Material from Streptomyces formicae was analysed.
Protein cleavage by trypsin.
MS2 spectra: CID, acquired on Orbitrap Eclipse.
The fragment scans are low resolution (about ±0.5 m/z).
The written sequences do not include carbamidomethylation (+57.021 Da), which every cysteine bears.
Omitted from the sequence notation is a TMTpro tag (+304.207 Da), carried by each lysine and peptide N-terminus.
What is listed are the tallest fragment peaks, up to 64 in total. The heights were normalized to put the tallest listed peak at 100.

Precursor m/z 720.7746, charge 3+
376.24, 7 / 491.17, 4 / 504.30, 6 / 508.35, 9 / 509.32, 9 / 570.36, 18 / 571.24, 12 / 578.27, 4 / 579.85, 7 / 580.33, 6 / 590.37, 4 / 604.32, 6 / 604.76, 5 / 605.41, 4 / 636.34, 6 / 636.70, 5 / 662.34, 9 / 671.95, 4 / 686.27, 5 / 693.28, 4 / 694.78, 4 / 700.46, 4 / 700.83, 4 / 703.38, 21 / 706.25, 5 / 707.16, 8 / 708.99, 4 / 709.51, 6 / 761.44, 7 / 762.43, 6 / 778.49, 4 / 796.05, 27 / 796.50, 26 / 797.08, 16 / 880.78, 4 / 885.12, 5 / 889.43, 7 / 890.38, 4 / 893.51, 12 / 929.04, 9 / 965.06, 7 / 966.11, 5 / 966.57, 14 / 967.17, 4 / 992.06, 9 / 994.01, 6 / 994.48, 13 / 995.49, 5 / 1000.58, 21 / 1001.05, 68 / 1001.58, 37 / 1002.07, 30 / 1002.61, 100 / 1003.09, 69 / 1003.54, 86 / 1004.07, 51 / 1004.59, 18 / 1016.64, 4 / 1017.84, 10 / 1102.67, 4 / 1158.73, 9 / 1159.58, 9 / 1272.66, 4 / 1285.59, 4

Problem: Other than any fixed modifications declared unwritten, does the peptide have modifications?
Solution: Modifications to report: none.

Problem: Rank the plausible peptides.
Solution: AQTGVQIGVKPAGGIR - high, 99%

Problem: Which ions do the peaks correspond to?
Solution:
| m/z | ion |
|---|---|
| 376.24 | b1 |
| 504.30 | b2 |
| 570.36 | y6 |
| 636.34 | y10(2+) |
| 662.34 | b4 |
| 700.46 | y11(2+) |
| 761.44 | b5 |
| 778.49 | y13(2+) |
| 796.05 | b10(2+) |
| 889.43 | b6 |
| 890.38 | b6 13C |
| 893.51 | y15(2+) |
| 1002.61 | y7 or b7 |
| 1158.73 | y9 or b9 |

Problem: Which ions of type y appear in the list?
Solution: y6, y10, y11, y13 and y15.

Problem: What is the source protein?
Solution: Deoxyribose-phosphate aldolase (KY5_5046c, A0A291QF07), residues 239 to 254.

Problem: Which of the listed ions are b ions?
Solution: b1, b2, b4, b5, b6 and b10.

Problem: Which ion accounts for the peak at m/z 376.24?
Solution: Assignment for m/z 376.24: b1, i.e. the first residue (A), charge 1+.